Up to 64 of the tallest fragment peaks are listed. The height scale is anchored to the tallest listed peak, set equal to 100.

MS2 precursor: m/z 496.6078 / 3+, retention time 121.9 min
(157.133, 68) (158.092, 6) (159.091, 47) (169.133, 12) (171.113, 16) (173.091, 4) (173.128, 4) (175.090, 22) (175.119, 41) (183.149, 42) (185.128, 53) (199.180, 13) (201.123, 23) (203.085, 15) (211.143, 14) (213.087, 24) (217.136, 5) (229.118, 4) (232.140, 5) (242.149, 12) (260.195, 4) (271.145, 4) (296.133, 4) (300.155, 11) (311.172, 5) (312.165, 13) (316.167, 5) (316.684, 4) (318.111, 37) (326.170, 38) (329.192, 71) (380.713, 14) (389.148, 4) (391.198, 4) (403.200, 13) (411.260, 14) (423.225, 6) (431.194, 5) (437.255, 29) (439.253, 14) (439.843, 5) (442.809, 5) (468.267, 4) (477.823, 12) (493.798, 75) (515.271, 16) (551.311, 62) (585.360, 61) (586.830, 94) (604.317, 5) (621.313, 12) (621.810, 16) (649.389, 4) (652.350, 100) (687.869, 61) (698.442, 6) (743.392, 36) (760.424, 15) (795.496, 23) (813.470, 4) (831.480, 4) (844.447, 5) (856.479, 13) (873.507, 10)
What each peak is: a2 (157.133), y1-NH3 (158.092), int. LG (171.113), int. AM-CO (175.090), y1 (175.119), b2 (185.128), int. DI-CO (201.123), int. AM (203.085), int. DI (229.118), y2 (232.140), int. LGA (242.149), int. ADI (300.155), y3-NH3 (312.165), b3 (316.167), y5(2+) (316.684), int. MAD (318.111), y3 (329.192), y7(2+) (380.713), int. AMAD (389.148), int. MADI (431.194), y8(2+) (437.255), y4-NH3 (468.267), y9(2+) (493.798), y10(2+) (551.311), y11(2+) (586.830), y12(2+) (652.350), y13(2+) (687.869), y7-NH3 (743.392), y7 (760.424), y8-NH3 (856.479), y8 (873.507)
Assignment: LAMADILGAFRPGR
Reliability: 0.99
Modified residues: none
Elemental formula: C66H110N20O17S
Calculated mass: 1486.8079 Da
Mass error: -4.2 ppm
Explained intensity: 67%
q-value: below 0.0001
Source protein: YcjX family protein (SPO3142, Q5LNR1)
Residues: 300-313
Protein's organism: Ruegeria pomeroyi
Residues the ladder does not order: G8-A9, F10-R11

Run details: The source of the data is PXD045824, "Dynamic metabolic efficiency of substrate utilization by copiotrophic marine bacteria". Species listed for the study: Alteromonas macleodii and Ruegeria pomeroyi DSS-3. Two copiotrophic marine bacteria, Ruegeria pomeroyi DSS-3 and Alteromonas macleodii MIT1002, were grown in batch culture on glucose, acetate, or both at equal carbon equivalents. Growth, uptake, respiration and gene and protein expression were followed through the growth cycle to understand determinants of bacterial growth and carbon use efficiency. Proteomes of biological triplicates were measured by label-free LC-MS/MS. Sample conditions: strain: DSS-3; material: cells; medium: acetate. Proteolysis was carried out with trypsin. These spectra were measured on Orbitrap Fusion.